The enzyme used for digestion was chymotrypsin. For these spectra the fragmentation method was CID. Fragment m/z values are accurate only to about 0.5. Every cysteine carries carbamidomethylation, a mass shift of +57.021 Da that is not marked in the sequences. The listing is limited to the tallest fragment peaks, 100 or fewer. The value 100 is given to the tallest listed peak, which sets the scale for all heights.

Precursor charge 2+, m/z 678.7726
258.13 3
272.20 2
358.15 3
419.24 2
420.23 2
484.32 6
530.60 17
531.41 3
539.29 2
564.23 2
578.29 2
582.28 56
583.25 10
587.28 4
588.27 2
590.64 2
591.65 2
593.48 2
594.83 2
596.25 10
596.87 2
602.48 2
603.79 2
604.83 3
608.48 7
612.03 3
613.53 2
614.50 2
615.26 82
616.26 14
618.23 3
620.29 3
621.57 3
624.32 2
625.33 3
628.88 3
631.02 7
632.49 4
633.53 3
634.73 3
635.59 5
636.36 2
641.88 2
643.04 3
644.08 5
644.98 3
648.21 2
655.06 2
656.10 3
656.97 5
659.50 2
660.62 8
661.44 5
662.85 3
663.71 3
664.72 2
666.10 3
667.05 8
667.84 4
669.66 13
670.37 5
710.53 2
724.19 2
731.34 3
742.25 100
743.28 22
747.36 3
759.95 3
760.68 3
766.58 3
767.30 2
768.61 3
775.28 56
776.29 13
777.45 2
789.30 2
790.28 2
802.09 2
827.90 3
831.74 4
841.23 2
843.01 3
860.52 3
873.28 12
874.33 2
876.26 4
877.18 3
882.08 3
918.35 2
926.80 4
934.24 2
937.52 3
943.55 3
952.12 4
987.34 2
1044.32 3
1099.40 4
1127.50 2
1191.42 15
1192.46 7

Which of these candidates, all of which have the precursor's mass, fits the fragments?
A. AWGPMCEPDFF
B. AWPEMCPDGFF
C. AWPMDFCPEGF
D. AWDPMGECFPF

Final answer: B, AWPEMCPDGFF. How many b and y ions does each candidate match? 4 for A, 11 for B, 3 for C and 3 for D.

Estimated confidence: confident, 99%
Explained peaks:
258.13 → b2
564.23 → y5-H2O
582.28 → y5
583.25 → y5 isotope
615.26 → b5
616.26 → b5 isotope
669.66 → p-H2O++
742.25 → y6
743.28 → y6 isotope
775.28 → b6
776.29 → b6 isotope
873.28 → y7
874.33 → y7 isotope
987.34 → b8
1044.32 → b9
1099.40 → y9
1191.42 → b10
1192.46 → b10 isotope